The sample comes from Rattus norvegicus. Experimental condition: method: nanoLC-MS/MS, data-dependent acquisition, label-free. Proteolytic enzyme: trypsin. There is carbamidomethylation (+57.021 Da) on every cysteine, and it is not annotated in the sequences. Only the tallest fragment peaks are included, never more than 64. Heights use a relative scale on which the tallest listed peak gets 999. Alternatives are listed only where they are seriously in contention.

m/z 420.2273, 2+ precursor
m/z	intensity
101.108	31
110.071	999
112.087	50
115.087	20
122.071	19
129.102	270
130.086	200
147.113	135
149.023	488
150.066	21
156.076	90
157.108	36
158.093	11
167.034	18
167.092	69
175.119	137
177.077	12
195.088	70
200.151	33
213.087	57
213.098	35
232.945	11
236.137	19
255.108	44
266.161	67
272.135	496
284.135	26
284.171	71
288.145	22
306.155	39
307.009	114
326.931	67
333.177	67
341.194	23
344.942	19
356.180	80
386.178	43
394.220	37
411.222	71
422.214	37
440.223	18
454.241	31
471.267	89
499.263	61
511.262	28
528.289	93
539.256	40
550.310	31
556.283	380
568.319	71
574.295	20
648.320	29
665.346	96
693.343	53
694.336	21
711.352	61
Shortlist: {"RN[Deamidated]GGIGHK": "99%"}
PTMs: deamidation on N2 | Chemical formula: C34H58N14O11 | Calculated monoisotopic mass: 838.4409 Da | Precursor error: -1.1 ppm | Matched intensity: 67% | Backbone bonds with an ion: 5 of 7 | Measured neutral mass: 838.440 Da | Stretches of unproven order: R1-N2
Fragment ions:
147.113 → y1
284.171 → y2
341.194 → y3
568.319 → y6
272.135 → b2
386.178 → b4
499.263 → b5
556.283 → b6
693.343 → b7
129.102 → y1-H2O
130.086 → y1-NH3
266.161 → y2-H2O
255.108 → b2-NH3
539.256 → b6-NH3
471.267 → a5
528.289 → a6
665.346 → a7
411.222 → precursor-H2O^2+
167.092 → internal-GH-CO
195.088 → internal-GH
101.108 → K immonium
110.071 → H immonium
112.087 → R-NH3 immonium